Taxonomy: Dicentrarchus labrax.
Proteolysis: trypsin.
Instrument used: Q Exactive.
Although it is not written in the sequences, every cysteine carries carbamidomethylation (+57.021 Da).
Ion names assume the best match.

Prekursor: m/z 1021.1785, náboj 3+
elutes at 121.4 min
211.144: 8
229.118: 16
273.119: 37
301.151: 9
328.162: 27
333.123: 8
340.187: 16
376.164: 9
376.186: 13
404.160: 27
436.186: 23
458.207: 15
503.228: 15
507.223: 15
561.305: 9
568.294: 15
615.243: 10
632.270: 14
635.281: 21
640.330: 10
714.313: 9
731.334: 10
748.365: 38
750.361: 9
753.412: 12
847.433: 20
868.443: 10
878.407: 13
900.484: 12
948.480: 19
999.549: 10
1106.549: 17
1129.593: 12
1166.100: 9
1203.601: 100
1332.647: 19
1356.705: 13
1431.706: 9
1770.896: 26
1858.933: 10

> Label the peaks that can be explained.
211.144 (internal-PL), 229.118 (internal-VE), 273.119 (b3), 301.151 (internal-DGK), 333.123 (internal-SNM), 340.187 (internal-PLE), 376.164 (a4), 376.186 (internal-EVF), 404.160 (b4), 436.186 (y3), 503.228 (b5), 507.223 (y4), 568.294 (internal-PLEVE), 615.243 (b6-NH3), 632.270 (b6), 635.281 (y5), 714.313 (b7-NH3), 731.334 (b7), 748.365 (y6), 847.433 (y7), 878.407 (b8), 948.480 (y8), 1106.549 (y10), 1166.100 (y21 2+), 1203.601 (y11), 1332.647 (y12), 1431.706 (y13), 1770.896 (y16), 1858.933 (b17)

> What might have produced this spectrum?
ASNMVEVFIDGKPLEVEPGTTVLQACEK [0.99]